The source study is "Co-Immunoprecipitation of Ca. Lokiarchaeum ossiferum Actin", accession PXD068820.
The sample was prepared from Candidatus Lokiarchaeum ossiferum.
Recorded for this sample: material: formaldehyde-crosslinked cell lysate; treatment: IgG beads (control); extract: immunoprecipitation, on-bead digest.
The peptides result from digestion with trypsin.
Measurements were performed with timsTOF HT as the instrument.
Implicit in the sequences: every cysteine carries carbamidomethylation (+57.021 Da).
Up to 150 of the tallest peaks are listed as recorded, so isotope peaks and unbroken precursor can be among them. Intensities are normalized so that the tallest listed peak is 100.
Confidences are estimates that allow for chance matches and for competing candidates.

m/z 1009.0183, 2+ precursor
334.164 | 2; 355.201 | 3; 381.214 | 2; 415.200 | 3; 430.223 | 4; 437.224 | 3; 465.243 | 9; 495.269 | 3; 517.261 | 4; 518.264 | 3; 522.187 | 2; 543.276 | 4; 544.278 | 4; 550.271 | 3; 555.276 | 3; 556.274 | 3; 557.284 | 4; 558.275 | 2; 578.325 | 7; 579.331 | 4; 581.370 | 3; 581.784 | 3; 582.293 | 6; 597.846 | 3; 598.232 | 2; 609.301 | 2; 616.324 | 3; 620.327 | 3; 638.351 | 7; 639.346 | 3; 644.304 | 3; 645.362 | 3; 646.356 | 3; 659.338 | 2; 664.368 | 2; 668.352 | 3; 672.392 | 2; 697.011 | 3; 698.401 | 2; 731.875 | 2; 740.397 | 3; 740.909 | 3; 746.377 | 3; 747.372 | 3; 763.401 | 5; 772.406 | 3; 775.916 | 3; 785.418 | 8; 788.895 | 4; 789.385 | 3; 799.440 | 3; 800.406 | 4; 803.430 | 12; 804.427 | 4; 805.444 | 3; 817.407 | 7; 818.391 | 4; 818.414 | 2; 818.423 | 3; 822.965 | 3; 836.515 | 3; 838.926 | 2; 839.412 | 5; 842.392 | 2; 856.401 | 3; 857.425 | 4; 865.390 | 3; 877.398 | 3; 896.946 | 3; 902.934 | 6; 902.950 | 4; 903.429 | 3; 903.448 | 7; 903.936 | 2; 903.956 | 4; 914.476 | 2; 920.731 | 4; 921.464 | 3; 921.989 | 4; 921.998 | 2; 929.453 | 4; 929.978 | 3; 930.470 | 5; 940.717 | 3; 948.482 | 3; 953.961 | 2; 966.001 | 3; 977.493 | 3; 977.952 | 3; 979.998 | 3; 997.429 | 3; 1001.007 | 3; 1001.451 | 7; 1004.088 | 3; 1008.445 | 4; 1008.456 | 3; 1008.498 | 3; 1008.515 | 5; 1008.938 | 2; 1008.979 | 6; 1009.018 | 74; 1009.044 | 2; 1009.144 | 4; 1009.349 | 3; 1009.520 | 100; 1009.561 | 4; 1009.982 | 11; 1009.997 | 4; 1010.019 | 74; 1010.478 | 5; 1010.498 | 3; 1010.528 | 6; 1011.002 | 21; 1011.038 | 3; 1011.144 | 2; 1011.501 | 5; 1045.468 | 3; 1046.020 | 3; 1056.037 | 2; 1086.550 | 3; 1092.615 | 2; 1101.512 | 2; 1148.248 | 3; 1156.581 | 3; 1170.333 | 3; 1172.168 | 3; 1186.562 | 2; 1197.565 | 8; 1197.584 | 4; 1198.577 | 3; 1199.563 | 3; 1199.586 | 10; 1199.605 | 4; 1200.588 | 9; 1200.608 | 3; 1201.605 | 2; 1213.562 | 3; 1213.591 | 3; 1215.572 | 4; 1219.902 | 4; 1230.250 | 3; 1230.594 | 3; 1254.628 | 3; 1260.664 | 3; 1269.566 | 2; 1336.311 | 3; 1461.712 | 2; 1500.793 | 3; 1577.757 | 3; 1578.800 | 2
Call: IVHDIYDGDIIFVSPEGK
Match probability: 90%
Modifications: none; Formula: C93H141N21O29; Monoisotopic mass: 2016.0204 Da; Precursor error: +0.8 ppm; Explained intensity: 7%; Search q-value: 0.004; Source protein: F420-non-reducing hydrogenase vhc subunit A (NEF87_001639, A0ABY6HPB6); Protein positions: 238-255; Observed mass: 2016.022 Da; Stretches of unproven order: I1-V2, H3-D4, Y6-D7, G8-I11, P15-K18
Peak identities: y4 at 430.223; y5 at 517.261; y6 at 616.324; y7 at 763.401; y16^2+ at 902.934; b4 at 465.243; b5 at 578.325; b7 at 856.401; b11 at 1254.628; y7-NH3 at 746.377; y5 13C at 518.264; b5 13C at 579.331; y16^2+ 13C at 903.429; y16^2+ 13C2 at 903.936